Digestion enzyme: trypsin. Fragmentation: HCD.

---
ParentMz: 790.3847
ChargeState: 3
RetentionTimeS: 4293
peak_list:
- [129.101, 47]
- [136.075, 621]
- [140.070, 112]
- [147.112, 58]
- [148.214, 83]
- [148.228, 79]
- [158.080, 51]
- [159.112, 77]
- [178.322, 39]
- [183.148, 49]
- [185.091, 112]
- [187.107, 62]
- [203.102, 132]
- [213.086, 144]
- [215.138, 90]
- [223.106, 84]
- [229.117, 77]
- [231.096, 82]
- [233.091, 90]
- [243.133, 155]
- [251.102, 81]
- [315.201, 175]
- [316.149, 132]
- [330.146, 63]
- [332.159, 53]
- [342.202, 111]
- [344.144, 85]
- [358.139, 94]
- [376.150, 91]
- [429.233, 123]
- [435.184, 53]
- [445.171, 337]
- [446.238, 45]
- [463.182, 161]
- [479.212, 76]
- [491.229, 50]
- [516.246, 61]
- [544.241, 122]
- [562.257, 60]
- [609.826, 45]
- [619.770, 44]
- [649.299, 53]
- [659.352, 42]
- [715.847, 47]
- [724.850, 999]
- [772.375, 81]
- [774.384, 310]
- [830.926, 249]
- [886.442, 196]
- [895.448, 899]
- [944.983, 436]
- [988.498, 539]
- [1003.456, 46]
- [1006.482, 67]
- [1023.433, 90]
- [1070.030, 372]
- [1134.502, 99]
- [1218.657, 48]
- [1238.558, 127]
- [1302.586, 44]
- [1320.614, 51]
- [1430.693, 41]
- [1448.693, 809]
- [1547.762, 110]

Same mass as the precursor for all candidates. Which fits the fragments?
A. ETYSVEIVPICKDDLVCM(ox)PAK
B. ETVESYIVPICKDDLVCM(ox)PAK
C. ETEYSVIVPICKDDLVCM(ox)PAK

A, that is, ETYSVEIVPICKDDLVCM(ox)PAK.

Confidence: very strong, 98%
Labelled peaks: 129.10 = y1-H2O | 136.08 = Y immonium | 147.11 = y1 | 159.11 = internal SV-CO | 187.11 = internal SV | 203.10 = a2 | 213.09 = b2-H2O | 215.14 = internal EI-CO | 223.11 = y4-NH3(2+) | 229.12 = internal VE | 231.10 = b2 | 233.09 = internal YS-H2O | 243.13 = internal EI | 251.10 = internal YS | 315.20 = y3 | 316.15 = internal SVE | 342.20 = internal VEI | 344.14 = internal DDL | 376.15 = b3-H2O | 429.23 = internal SVEI | 463.18 = b4-H2O | 479.21 = internal YSVE | 715.85 = y13-H2O(2+) | 724.85 = y13(2+) | 774.38 = y14(2+) | 830.93 = y15(2+) | 886.44 = y16-H2O(2+) | 895.45 = y16(2+) | 944.98 = y17(2+) | 988.50 = y18(2+) | 1070.03 = y19(2+) | 1238.56 = y11 | 1430.69 = y13-H2O | 1448.69 = y13 | 1547.76 = y14